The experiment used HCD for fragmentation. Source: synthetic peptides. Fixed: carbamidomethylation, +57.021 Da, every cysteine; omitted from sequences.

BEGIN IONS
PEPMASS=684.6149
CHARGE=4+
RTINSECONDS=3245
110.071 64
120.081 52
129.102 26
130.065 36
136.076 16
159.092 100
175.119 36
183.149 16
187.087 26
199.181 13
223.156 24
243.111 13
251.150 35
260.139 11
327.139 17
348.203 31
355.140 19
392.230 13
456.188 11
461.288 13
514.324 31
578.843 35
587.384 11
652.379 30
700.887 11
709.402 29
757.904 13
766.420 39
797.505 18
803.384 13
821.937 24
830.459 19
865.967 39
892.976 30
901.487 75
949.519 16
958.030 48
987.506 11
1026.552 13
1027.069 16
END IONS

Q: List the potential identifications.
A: {"EGWTPLHLAAQNNFENVARLLVSR": 0.99}

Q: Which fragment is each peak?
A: immonium H 110.071, immonium F 120.081, immonium W 159.092, y1 175.119, internal LH-CO 223.156, internal QN 243.111, internal LH 251.150, internal PLH 348.203, b3-H2O 355.140, b4-H2O 456.188, internal PLHL 461.288, y9^2 514.324, y10^2 578.843, y5 587.384, y11^2 652.379, y12-NH3^2 700.887, y12^2 709.402, y13-NH3^2 757.904, y13^2 766.420, y7-NH3 797.505, b7-H2O 803.384, y14-NH3^2 821.937, y14^2 830.459, y15^2 865.967, y16-NH3^2 892.976, y16^2 901.487, y17-NH3^2 949.519, y17^2 958.030, b9-H2O 987.506, y18^2 1026.552

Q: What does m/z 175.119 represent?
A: It is y1 at m/z 175.119: the last residue (R), charge 1+.

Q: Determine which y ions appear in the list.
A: y1, y5, y9, y10, y11, y12, y13, y14, y15, y16, y17 and y18.

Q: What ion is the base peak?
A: That's immonium W at m/z 159.092, in other words the immonium ion of tryptophan.